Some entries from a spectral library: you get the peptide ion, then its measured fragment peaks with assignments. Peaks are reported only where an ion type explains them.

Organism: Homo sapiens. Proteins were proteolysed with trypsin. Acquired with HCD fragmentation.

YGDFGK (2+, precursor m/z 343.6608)
120.081 = 12 [imm F]
129.103 = 17 [y1-H2O]
130.087 = 4 [y1-NH3]
136.076 = 100 [imm Y]
147.113 = 8 [y1]
186.124 = 10 [y2-H2O]
204.135 = 21 [y2]
221.092 = 3 [b2]
320.124 = 2 [GDF internal]
351.203 = 32 [y3]
466.231 = 13 [y4]
523.252 = 57 [y5]
Probability correct: 99%